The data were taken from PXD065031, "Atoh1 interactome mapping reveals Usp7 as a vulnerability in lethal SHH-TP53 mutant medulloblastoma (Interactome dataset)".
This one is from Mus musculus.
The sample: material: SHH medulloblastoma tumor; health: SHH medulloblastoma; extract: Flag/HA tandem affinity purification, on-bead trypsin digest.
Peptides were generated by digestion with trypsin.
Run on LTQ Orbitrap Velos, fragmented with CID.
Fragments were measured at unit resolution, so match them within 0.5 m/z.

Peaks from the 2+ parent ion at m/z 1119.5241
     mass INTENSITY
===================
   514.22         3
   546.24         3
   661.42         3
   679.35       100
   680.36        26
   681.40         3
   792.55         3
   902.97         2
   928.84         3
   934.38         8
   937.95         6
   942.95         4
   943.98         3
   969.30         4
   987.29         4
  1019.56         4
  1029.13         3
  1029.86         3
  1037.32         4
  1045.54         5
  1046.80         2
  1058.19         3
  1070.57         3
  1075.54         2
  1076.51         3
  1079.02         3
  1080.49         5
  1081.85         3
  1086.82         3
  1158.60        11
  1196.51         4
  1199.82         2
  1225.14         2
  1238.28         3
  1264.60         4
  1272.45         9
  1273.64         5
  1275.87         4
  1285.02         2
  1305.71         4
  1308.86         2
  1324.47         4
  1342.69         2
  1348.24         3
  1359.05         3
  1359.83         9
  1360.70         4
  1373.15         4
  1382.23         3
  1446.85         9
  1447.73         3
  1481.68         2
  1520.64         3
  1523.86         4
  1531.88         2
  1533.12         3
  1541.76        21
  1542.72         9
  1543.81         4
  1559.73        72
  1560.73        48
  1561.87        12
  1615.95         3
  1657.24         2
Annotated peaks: 679.35 y6, 792.55 y7 +L, 1080.49 y10 +NSS, 937.95 y18(2+), 1019.56 y19(2+) +Y, 1045.54 b10, 1158.60 b11 +I, 1272.45 b12 +N, 1359.83 b13 +S, 1446.85 b14 +S, 1559.73 b15 +L, 661.42 y6-H2O, 1342.69 b13-NH3, 1541.76 b15-H2O, 934.38 b18-H2O(2+) or b18-NH3(2+), 680.36 y6 isotope, 1273.64 b12 isotope, 1360.70 b13 isotope, 1447.73 b14 isotope, 1560.73 b15 isotope
Proposed sequence: LSYPSHSSADINSSLPPMSTF, 0.99
Mods: none
Theoretical neutral mass: 2237.0310 Da
Mass error: +1.2 ppm
Backbone bonds with an ion: 8 of 20
Protein: Transcription factor 4 (Tcf4, Q60722)
Taxon: Mus musculus
Precursor neutral mass: 2237.034 Da
Cleavage: one end was not made by the enzyme
Residues whose order the peaks leave open: L1-S2, P4-D10, P16-F21